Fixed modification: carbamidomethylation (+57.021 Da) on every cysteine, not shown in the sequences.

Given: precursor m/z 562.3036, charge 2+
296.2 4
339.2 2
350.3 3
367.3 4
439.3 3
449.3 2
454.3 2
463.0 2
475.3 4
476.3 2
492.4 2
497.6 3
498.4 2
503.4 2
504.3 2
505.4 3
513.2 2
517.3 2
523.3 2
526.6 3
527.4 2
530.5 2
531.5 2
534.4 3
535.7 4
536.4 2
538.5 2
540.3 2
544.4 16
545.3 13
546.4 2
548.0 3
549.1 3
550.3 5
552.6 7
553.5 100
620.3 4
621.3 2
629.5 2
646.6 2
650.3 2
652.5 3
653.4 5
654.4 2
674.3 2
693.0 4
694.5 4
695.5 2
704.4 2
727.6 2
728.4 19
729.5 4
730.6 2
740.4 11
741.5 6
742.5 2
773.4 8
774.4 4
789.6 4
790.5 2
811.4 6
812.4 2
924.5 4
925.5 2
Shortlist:
1. QALASTLYEK	confident
Mods: none
Formula: C50H82N12O17
Calculated mass: 1122.5921 Da
Precursor error: +0.5 ppm
Explained intensity: 46%
Bonds covered: 5 of 9
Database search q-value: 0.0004
Source protein: Cilia- and flagella-associated protein 53 (CFAP53, A8IRJ7)
Order not shown by the fragments: Q1-A2, T6-L7, Y8-K10
Matched peaks: 439.3 [y3], 653.4 [y5], 740.4 [y6], 811.4 [y7], 924.5 [y8], 296.2 [b3-17], 367.3 [b4-17], 454.3 [b5-17], 553.5 [precursor-18(2+)], 654.4 [y5 M+1], 741.5 [y6 M+1], 812.4 [y7 M+1], 925.5 [y8 M+1]

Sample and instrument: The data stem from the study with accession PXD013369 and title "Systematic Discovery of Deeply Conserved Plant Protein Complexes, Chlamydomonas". The sample under study is from Chlamydomonas reinhardtii. enzyme=trypsin. These are CID spectra. Fragment tolerance: 0.5 m/z.